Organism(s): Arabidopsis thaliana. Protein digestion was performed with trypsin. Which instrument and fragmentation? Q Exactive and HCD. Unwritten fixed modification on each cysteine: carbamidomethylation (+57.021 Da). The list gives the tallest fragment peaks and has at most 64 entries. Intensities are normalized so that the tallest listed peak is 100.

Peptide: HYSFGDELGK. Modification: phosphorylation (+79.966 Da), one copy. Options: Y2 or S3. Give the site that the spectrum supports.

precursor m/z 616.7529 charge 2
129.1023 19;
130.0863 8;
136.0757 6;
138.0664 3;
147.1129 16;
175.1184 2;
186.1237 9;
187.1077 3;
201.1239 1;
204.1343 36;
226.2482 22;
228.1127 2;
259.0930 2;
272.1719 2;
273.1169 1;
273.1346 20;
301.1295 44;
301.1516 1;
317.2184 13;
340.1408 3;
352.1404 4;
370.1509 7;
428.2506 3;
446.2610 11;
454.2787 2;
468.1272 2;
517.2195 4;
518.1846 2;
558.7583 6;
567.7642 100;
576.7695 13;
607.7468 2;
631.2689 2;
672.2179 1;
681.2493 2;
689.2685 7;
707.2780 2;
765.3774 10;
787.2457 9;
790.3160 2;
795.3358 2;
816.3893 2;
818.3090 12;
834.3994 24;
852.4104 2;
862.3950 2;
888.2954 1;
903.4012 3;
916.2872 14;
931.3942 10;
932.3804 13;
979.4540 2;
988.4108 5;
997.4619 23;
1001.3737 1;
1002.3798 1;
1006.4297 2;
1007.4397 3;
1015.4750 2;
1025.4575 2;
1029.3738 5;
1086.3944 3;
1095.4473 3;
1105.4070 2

The fragment evidence, b2 at 301.1295 and y8 at 932.3804, agrees with S3 but not with Y2. The modification is placed on S3, which gives HYS[+79.9663]FGDELGK.

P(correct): 0.99
Ion assignments: 567.7642 -> prec-H3PO4++, 301.1295 -> b2, 204.1343 -> y2, 834.3994 -> y8-H3PO4, 997.4619 -> y9-H3PO4, 273.1346 -> a2, 129.1023 -> y1-H2O, 147.1129 -> y1, 916.2872 -> b7, 317.2184 -> y3, 932.3804 -> y8, 818.3090 -> b7-H3PO4, 446.2610 -> y4, 931.3942 -> b8-H3PO4, 765.3774 -> y7, 787.2457 -> b6, 186.1237 -> y2-H2O, 130.0863 -> y1-NH3, 689.2685 -> b6-H3PO4, 370.1509 -> b3-H3PO4, 136.0757 -> imm Y, 1029.3738 -> b8, 988.4108 -> b9-H3PO4, 517.2195 -> b4-H3PO4, 1086.3944 -> b9, 1095.4473 -> y9, 187.1077 -> y2-NH3, 428.2506 -> y4-H2O, 468.1272 -> b3, 607.7468 -> prec-H2O++, 672.2179 -> b5, 1002.3798 -> a8 isotope, 888.2954 -> a7, 1001.3737 -> a8